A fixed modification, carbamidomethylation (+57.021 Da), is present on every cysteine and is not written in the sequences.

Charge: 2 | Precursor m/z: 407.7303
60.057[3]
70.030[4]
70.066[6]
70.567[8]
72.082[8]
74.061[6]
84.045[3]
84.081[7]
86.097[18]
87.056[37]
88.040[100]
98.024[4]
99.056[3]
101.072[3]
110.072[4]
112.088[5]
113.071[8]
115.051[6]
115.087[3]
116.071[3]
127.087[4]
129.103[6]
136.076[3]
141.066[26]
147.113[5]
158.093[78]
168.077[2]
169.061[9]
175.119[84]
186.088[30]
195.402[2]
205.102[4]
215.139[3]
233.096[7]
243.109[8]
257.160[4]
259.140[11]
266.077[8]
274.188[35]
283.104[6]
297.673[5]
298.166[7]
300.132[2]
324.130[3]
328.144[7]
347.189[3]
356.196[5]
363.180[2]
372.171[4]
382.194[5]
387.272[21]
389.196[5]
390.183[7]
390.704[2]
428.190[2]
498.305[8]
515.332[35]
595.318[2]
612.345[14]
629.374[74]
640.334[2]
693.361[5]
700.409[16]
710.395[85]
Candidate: NANQIVR
Confidence: very strong, 99%
Mods: none
Theoretical neutral mass: 813.4457 Da
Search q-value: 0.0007
From protein: UDP-N-acetylenolpyruvoylglucosamine reductase (murB, A0ABD0BVP8)
Position in protein: 16-22
Organism: Enterobacter cloacae
Neutral mass: 813.446 Da
Stretches of unproven order: none
Fragment assignments:
175.12 → y1 +R
274.19 → y2 +V
387.27 → y3 +I
515.33 → y4 +Q
629.37 → y5 +N
700.41 → y6 +A
186.09 → b2 +NA
300.13 → b3 +N
428.19 → b4 +Q
257.16 → y2-NH3
498.31 → y4-NH3
612.35 → y5-NH3
168.08 → b2-H2O
169.06 → b2-NH3
283.10 → b3-NH3
87.06 → a1
158.09 → a2
243.11 → internal NQ
356.20 → internal NQI
72.08 → imm. V
84.05 → imm. Q-NH3
86.10 → imm. L/I
101.07 → imm. Q
112.09 → imm. R-NH3

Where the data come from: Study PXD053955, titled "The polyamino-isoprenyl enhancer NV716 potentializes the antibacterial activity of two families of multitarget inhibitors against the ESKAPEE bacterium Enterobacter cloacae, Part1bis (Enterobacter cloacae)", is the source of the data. Organism: Enterobacter cloacae. Sample details: strain: ATCC 23355; material: cell lysate; extract: streptavidin enrichment of click-labelled proteins. The peptides result from digestion with trypsin. Data were collected on Q Exactive Plus. Note that fragments of known charge are reported as if singly charged.